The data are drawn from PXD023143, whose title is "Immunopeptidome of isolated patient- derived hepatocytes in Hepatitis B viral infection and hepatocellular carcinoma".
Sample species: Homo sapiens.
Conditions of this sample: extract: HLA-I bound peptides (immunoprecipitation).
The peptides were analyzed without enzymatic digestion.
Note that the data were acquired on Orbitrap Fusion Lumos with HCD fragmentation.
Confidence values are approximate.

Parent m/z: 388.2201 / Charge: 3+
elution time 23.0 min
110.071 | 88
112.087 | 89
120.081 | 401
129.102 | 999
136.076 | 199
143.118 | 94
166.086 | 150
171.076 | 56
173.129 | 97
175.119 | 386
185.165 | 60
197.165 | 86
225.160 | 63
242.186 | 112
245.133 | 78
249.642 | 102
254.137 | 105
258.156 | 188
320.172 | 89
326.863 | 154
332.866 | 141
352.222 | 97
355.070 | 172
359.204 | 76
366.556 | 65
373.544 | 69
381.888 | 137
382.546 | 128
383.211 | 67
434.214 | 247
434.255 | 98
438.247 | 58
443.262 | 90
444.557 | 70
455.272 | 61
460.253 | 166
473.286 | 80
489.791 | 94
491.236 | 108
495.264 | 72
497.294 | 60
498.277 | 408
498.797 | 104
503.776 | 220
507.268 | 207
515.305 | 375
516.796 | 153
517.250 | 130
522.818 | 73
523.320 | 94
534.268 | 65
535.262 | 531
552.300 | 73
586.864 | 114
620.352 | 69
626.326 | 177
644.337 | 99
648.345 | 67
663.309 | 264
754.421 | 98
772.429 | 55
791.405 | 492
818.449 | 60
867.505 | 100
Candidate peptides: {"RYNTLPSRR": "confident"}
PTMs: none | Elemental formula: C49H83N19O14 | Monoisotopic mass: 1161.6367 Da | Mass error: +1.5 ppm | Backbone bonds with an ion: 6 of 8 | From protein: Formin-like protein 2 (FMNL2, Q96PY5) | Species: Homo sapiens | Residues whose order the peaks leave open: P6-R8
Fragment annotation: 175.119 y1+; 515.305 y4+; 258.156 y4++; 503.776 y8++; 320.172 b2+; 434.214 b3+; 535.262 b4+; 648.345 b5+; 497.294 y4-H2O+; 498.277 y4-NH3+; 249.642 y4-NH3++; 495.264 y8-NH3++; 517.250 b4-H2O+; 507.268 a4+; 620.352 a5+; 382.546 precursor-NH3+++; 112.087 imm(R-NH3); 136.076 imm(Y)